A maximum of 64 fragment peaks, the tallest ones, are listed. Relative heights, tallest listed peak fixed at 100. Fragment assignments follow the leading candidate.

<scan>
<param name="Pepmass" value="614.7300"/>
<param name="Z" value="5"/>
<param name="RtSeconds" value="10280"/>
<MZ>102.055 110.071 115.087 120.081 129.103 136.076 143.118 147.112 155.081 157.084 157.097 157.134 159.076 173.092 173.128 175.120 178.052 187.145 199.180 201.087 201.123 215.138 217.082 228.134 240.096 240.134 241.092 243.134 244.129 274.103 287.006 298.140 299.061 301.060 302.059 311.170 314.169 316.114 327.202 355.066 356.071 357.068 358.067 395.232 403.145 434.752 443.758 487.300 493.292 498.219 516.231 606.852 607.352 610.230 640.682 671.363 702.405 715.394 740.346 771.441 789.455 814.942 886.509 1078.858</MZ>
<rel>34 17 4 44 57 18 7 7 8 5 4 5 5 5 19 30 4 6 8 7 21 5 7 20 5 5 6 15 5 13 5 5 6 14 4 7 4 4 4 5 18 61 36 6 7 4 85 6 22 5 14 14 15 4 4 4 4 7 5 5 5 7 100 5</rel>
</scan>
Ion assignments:
- y1, 175.12
- y4, 487.30
- y7, 789.46
- y7²⁺, 395.23
- y8, 886.51
- y8²⁺, 443.76
- y9²⁺, 493.29
- y12²⁺, 606.85
- y15²⁺, 771.44
- y16²⁺, 814.94
- b2, 201.12
- b5, 516.23
- y8-H2O²⁺, 434.75
- b3-H2O, 298.14
- b5-H2O, 498.22
- b7-H2O, 740.35
- a2, 173.13
- internal-GGL, 228.13
- internal-SDA, 274.10
- internal-AEL, 314.17
- internal-DAE, 316.11
- internal-GGLV, 327.20
- internal-SDAE, 403.15
- imm(E), 102.06
- y12²⁺+i, 607.35
First choice: ISDAELEAELEKLSLSEGGLVPSSKSPKR - good, 90%
Error: -3.4 ppm
Explained intensity: 51%
Cleavages seen: 10 of 28
From protein: Charged multivesicular body protein 7 (CHMP7, Q8WUX9)
Stretches of unproven order: I1-S2, D3-E5, L6-L13, L15-E17, G18-L20, S23-K25, S26-K28

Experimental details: Sampled organism(s): Homo sapiens. Recorded for this sample: material: peripheral blood mononuclear cells; treatment: untreated control; extract: cytoplasmic proteins; method: LC-MS/MS, Q Exactive. Peptides were produced with trypsin as the protease. The technique used to fragment the peptides was HCD.